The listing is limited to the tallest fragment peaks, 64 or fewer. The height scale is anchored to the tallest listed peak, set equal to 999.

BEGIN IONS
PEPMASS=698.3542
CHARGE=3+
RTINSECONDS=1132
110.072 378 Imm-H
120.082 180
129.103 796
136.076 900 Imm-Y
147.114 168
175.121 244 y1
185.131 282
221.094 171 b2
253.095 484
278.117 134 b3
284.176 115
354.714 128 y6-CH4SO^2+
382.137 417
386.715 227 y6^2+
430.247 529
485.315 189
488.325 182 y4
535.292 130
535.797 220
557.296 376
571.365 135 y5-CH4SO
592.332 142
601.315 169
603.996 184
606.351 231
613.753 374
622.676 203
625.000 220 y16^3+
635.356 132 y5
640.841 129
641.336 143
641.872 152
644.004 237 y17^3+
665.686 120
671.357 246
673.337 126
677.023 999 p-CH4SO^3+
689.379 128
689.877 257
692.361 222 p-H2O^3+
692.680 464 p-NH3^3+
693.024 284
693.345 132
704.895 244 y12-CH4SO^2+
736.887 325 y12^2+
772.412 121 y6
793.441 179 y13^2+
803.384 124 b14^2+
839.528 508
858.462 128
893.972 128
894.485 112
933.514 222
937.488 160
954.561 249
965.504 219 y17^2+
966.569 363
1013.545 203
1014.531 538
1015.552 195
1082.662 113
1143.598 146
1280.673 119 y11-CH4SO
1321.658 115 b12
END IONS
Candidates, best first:
1. YGGTEIKIENTDHM[Oxidation]ILSR, probability 90%
Modified residues: oxidation on M14
Chemical formula: C89H145N25O31S
Error: +7.1 ppm
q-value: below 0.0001
Protein: Co-chaperonin GroES (groES, A0A8S0X5N0)
Protein positions: 64-81
Protein's organism: Acididesulfobacillus acetoxydans
Observed mass: 2092.041 Da
Residues whose order the peaks leave open: T4-E5, K7-D12, I15-S17

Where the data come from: The sample was taken from Acididesulfobacillus acetoxydans. Conditions of this sample: strain: DSM 29876; material: cells; medium: anoxic basal medium with glycerol and yeast extract; time: mid-exponential phase; treatment: nitrate as electron acceptor (20 mM nitrate). The digest was prepared with trypsin. Instrument: Orbitrap Exploris 480 (fragmentation by HCD).